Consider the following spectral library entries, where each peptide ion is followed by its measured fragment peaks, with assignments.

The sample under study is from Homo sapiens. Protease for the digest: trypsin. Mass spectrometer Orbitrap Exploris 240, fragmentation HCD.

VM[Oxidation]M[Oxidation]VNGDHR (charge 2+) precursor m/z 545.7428
147.11; 246
154.77; 116
166.09; 759
175.12; 166 (y(1))
183.11; 117 (b(2)-CH4SO)
226.25; 189
230.08; 302
247.11; 349 (b(2))
312.18; 999 (y(2))
394.15; 340 (b(3))
422.69; 134 (y(7)(2+))
464.21; 549 (y(8)-CH4SO(2+))
464.70; 147
481.75; 170
484.23; 233 (y(4))
496.21; 562 (y(8)(2+))
512.60; 133
513.75; 702 (parent-CH4SO(2+))
536.29; 123
576.45; 124
598.27; 633 (y(5))
668.26; 124
697.34; 477 (y(6))
729.41; 161
780.37; 558 (y(7)-CH4SO)
844.38; 596 (y(7))
Conf.: 0.99